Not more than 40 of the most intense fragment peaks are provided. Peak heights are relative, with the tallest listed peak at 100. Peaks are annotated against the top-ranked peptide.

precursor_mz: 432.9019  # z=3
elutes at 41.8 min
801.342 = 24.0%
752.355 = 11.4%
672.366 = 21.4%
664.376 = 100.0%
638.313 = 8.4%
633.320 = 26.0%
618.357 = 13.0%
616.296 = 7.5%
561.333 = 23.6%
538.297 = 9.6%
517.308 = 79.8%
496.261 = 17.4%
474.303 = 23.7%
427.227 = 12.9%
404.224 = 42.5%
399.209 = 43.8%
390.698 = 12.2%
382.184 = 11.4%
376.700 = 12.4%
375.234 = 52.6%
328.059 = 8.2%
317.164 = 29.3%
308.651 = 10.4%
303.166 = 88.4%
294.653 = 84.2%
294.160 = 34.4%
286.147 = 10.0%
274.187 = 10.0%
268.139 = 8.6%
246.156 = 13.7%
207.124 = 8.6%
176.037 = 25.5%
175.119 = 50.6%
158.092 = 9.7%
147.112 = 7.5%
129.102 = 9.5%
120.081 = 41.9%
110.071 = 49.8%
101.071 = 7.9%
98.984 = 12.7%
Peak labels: 175.119 is y_1, 404.224 is y_3, 517.308 is y_4, 664.376 is y_5, 399.209 is b_3, 496.261 is b_4, 633.320 is b_5, 317.164 is b_5^2+, 390.698 is b_6^2+, 158.092 is y_1-NH3, 286.147 is y_2-NH3, 268.139 is b_2-NH3, 382.184 is b_3-NH3, 616.296 is b_5-NH3, 308.651 is b_5-NH3^2+, 101.071 is a_1, 427.227 is prec-NH3^3+, 110.071 is imm(H), 120.081 is imm(F)
Putative peptide: QRNPHFLTQR (confidence 0.99)
Modifications: none
Chemical formula: C56H89N21O15
Precursor error: -0.6 ppm
Share of listed intensity explained: 53%
Bonds covered: 6 of 9
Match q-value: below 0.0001
From protein: Transcriptional activator of sulfur metabolism MET4 (MET4, P32389)
Residues: 194-203
Protein's organism: Saccharomyces cerevisiae
Order not shown by the fragments: Q1-N3, T8-Q9

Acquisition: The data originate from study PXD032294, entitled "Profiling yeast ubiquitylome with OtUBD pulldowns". The sample is from Saccharomyces cerevisiae. Conditions of this sample: material: whole cell lysate, affinity pulldown eluate; medium: YPD; time: mid-exponential phase. Digestion enzyme: trypsin. The instrument in this experiment was Q Exactive.